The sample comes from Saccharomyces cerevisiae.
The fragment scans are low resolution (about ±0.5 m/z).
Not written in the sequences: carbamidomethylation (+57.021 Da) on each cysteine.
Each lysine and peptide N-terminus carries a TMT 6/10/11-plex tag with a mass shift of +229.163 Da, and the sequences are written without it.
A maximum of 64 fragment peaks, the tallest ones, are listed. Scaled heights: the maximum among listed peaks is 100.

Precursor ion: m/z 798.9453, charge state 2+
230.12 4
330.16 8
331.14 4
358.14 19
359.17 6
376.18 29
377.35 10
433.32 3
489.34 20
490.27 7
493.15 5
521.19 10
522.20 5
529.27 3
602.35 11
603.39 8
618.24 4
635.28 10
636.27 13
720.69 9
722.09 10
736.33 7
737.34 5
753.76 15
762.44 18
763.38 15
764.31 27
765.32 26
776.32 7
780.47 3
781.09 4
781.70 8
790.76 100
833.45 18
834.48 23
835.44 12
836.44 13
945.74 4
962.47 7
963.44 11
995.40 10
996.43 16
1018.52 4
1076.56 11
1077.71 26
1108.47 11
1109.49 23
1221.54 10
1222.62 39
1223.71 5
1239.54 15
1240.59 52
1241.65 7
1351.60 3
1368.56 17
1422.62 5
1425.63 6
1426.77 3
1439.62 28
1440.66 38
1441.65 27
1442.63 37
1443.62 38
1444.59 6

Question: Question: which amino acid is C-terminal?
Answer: Lysine, symbol K.

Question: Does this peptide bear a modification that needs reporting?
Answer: The answer is no.

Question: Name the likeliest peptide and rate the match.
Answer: QYNEACLLK (confidence 99%)

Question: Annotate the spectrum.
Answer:
a1: 330.16
b1: 358.14
y1: 376.18
y1 iso1: 377.35
y2: 489.34
y2 iso1: 490.27
a2: 493.15
b2: 521.19
y3: 602.35
b3-NH3: 618.24
b3: 635.28
a4: 736.33
y4: 762.44
b4: 764.31
p-NH3++: 790.76
y5: 833.45
y6: 962.47
b6: 995.40
y7: 1076.56
b7: 1108.47
b8: 1221.54
y8-NH3: 1222.62
y8-NH3 iso1: 1223.71
y8: 1239.54

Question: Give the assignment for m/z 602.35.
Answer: The identity of the m/z 602.35 peak is y3: the last 3 residues (LLK), charge 1+.

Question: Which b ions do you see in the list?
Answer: b1, b2, b3, b4, b6, b7 and b8.